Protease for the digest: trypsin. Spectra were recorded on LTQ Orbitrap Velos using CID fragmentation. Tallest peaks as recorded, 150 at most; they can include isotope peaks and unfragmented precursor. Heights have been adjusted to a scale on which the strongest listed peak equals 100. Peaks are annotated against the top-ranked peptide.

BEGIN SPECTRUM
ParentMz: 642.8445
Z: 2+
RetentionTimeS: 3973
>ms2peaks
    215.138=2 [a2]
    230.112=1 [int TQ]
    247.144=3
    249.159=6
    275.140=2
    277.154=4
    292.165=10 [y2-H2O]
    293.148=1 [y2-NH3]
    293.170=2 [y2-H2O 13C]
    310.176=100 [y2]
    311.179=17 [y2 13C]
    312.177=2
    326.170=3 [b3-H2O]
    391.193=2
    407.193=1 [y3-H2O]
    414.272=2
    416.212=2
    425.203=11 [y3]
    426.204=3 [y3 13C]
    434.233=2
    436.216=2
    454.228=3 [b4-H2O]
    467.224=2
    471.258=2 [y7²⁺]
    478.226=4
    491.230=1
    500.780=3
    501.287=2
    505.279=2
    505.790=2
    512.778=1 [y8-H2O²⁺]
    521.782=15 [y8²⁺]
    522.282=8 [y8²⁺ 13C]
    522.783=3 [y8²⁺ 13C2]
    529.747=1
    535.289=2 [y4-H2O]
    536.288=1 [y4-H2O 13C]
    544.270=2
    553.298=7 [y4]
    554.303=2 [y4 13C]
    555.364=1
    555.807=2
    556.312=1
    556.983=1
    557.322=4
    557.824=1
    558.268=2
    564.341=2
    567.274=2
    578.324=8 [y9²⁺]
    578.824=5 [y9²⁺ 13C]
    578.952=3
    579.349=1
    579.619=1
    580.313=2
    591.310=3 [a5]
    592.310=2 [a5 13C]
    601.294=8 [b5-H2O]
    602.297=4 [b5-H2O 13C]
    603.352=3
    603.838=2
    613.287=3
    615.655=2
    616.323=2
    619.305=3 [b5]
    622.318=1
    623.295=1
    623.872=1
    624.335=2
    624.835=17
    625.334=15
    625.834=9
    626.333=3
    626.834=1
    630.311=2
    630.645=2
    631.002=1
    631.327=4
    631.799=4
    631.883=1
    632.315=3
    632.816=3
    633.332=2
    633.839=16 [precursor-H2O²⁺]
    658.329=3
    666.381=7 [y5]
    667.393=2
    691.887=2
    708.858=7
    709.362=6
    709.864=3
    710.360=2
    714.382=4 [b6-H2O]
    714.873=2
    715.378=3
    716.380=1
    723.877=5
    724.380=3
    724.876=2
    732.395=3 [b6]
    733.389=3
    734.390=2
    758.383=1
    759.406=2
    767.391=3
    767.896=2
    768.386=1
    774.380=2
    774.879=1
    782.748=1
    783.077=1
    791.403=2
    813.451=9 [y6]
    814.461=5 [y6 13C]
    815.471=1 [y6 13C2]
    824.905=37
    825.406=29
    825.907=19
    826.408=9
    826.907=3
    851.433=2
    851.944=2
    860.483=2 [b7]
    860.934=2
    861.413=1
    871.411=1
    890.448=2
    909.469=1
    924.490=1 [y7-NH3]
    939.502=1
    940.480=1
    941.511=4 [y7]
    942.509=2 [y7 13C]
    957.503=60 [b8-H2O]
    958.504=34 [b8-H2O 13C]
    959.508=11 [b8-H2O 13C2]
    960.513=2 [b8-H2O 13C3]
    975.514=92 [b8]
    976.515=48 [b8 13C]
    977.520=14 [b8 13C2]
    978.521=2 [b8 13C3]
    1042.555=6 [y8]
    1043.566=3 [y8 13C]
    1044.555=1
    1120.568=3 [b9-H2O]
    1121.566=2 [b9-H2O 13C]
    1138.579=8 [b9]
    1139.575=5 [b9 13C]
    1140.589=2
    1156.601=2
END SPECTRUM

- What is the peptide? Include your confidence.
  {"ELTQFLKDYK": "99%"}

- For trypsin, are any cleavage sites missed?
  Cleavage was missed after K7, for a total of 1.

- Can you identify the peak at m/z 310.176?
  m/z 310.176 corresponds to y2, i.e. the last 2 residues (YK), charge 1+.

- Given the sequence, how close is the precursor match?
  That is an error of -1.3 ppm, since the calculated m/z is 642.8454.